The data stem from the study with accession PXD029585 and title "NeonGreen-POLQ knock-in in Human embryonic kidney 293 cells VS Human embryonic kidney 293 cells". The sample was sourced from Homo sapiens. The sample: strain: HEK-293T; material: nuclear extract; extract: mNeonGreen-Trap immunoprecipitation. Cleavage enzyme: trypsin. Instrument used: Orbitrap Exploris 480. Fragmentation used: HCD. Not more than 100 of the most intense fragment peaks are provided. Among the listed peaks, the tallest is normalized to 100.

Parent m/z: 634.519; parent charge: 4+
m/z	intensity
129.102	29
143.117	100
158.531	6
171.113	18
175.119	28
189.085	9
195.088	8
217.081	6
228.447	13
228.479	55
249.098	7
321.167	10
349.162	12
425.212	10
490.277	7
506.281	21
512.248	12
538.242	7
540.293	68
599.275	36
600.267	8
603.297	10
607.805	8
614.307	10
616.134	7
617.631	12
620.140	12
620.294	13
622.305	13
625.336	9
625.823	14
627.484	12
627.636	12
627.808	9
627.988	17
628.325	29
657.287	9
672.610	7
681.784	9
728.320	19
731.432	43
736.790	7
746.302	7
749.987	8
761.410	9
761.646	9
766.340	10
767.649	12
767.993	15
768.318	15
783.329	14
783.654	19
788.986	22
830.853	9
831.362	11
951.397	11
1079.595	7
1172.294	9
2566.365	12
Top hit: GLSEDTRSTSSHGTDEM[Oxidation]ESSSYR
ID confidence: probable, 90%
Formula: C98H155N31O46S; Matched intensity: 28%; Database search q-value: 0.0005; From protein: PHD finger protein 6 (PHF6, Q8IWS0); Location: 174-196; Taxon: Homo sapiens; Observed mass: 2534.047 Da
Annotation: a2 143.12; b2 171.11; y1 175.12; y3 425.21; y4 512.25; y5 599.28; y6 728.32; b15^2 766.34; y21^3 788.99; b16^2 830.85